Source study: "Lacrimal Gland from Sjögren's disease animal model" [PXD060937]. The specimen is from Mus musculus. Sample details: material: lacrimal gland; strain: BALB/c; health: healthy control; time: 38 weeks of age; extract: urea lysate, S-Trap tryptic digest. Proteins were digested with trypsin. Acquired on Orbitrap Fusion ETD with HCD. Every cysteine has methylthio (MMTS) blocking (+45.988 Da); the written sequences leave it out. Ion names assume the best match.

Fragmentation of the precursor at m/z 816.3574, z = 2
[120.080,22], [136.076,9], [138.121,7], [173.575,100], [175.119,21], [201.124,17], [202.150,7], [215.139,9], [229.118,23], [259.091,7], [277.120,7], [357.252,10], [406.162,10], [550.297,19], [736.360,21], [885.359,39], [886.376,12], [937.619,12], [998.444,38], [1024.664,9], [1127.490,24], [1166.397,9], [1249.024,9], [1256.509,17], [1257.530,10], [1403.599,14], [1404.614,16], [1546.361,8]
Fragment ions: 175.119 [y1], 550.297 [y4], 736.360 [y6], 885.359 [y7], 998.444 [y8], 1127.490 [y9], 1403.599 [y11], 229.118 [b2], 201.124 [a2], 259.091 [int. EE], 277.120 [int. EF], 406.162 [int. EFE], 120.080 [imm(F)]
Top candidate: VEFEELCADLFDR
Posterior probability: 99%
Could also be: none in contention
Elemental formula: C71H106N16O24S2; Precursor mass error: -0.3 ppm; Matched intensity: 52%; Bond coverage: 7 of 12; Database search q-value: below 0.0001; Source protein: Hypoxia up-regulated protein 1 (Hyou1, Q9JKR6); Protein's organism: Mus musculus